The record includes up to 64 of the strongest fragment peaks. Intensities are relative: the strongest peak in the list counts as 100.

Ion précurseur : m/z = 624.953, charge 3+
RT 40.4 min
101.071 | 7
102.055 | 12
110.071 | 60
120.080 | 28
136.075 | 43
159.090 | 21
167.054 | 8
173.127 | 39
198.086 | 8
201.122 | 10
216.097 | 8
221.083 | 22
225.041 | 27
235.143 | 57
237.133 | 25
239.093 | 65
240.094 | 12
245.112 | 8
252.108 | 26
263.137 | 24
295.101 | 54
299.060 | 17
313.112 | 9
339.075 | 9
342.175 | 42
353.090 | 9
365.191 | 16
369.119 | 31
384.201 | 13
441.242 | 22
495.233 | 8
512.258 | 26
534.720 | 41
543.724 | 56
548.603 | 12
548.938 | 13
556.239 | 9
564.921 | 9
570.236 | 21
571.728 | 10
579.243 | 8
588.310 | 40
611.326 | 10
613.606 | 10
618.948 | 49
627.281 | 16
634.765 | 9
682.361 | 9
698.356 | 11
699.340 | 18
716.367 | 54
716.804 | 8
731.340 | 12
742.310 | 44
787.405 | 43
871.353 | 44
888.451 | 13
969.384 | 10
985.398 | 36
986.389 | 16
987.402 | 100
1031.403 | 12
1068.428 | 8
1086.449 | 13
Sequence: HNLFDDENTAQFVHVS - 0.99
Mods: none; Formula: C82H117N23O28; Intensity explained: 54%; Backbone bonds with an ion: 12 of 15; Organism: Homo sapiens; Residues whose order the peaks leave open: H1-N2, H14-S16
Matched peaks:
101.071,immonium Q
102.055,immonium E
110.071,immonium H
120.080,immonium F
198.086,internal NT-H2O
216.097,internal NT
237.133,internal VH
252.108,b2
342.175,y3
365.191,b3
384.201,internal FVH
441.242,y4
495.233,b4-NH3
512.258,b4
534.720,b9-H2O 2+
543.724,b9 2+
570.236,b10-H2O 2+
579.243,b10 2+
588.310,y5
618.948,prec-H2O 3+
627.281,b5
634.765,b11-NH3 2+
698.356,y6-H2O
699.340,y6-NH3
716.367,y6
716.804,b12 2+
742.310,b6
787.405,y7
871.353,b7
888.451,y8
985.398,b8
1068.428,b9-H2O
1086.449,b9

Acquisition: In terms of species, the sample is from Homo sapiens. Sample conditions: material: urine. MS/MS fragmentation: HCD.